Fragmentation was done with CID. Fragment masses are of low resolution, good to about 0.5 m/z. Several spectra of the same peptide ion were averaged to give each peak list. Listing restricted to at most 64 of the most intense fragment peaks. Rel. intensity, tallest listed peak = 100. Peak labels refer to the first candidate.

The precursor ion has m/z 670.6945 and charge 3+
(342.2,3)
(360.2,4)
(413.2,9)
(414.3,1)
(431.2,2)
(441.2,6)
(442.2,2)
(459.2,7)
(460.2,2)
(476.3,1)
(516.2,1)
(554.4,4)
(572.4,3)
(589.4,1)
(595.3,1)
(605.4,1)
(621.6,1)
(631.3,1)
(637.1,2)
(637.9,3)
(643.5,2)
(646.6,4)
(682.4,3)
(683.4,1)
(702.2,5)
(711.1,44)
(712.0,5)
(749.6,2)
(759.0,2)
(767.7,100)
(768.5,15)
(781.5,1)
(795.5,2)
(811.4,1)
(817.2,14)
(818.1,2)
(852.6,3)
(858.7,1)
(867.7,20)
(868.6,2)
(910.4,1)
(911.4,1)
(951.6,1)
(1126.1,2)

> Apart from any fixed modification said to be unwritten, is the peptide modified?
Yes, the following: oxidation on M2.

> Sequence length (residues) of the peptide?
The peptide has 17 residues.

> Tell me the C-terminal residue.
Lysine, written K.

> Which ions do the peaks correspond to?
y7 852.6, y11++ 646.6, y12++ +E 711.1, y13++ +I 767.7, y14++ +V 817.2, y15++ +T 867.7, b4-H2O 459.2, b5-H2O 572.4, b4-H2O 13C 460.2

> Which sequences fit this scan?
EM(ox)TVIENLLVAQHQQLK 99%